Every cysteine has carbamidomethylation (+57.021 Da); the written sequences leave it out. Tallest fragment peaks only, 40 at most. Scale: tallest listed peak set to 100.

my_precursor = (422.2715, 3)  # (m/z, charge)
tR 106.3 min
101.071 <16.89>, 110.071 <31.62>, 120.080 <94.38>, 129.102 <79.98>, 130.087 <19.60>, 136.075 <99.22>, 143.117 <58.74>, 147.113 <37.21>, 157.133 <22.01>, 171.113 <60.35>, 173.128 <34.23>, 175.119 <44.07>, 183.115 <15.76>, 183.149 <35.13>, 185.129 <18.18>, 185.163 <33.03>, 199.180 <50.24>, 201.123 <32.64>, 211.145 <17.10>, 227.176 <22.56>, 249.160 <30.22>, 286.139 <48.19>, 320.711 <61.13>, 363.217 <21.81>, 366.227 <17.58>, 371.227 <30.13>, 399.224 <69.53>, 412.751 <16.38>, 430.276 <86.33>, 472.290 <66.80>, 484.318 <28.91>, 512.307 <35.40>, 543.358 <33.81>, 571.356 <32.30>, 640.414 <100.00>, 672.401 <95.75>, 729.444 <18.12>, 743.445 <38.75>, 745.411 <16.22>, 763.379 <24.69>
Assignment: IGDLILPIAAIR (confidence 75%); alternatively LGDLILPIAAIR (confidence 25%)
Precursor neutral mass: 1263.793 Da
Interpreted peaks (best match):
y6: 640.414
y4: 430.276
b4: 399.224
y6++: 320.711
b2: 171.113
a2: 143.117
b3: 286.139
y1: 175.119
b5: 512.307
y5: 543.358
Likely also present: VATVSLPR (2+), giving b4 371.227, y4 472.290, y5 571.356, y6 672.401, y7 743.445

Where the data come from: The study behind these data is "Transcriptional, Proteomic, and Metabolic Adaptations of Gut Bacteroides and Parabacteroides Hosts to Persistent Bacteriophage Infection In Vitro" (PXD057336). Digestion protease: trypsin. MS2 spectra: HCD, acquired on Orbitrap Exploris 480.